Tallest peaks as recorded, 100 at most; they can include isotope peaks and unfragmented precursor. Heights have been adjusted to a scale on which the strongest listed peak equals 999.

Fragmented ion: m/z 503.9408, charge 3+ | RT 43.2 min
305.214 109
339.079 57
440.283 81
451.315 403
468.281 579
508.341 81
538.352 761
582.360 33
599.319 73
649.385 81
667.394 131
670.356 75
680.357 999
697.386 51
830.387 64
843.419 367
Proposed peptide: (+304.21)-YPDYESK(+304.21)
ID confidence: almost certain, 99%
PTMs: a TMTpro tag on the N-terminus and a TMTpro tag on K7
Elemental formula: C57[13C]14H106N10[15N]4O21
Calculated monoisotopic mass: 1508.8008 Da
Explained intensity: 89%
Backbone bonds with an ion: 5 of 6
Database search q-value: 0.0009
Source protein: Hypoxia up-regulated protein 1 (HYOU1, Q9Y4L1)
Residues: 531-537
Taxon: Homo sapiens
Neutral mass: 1508.801 Da
Stretches of unproven order: P2-D3
Explained peaks:
- cleaved tag, 305.214
- a1, 440.283
- y1, 451.315
- b1, 468.281
- y2, 538.352
- y3-H2O, 649.385
- y3, 667.394
- b3, 680.357
- b4, 843.419

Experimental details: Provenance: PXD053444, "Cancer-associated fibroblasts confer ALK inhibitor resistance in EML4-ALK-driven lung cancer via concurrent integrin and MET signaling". The sample was sourced from Homo sapiens. Proteins were subjected to digestion with trypsin. Tandem mass spectra were obtained on Q Exactive.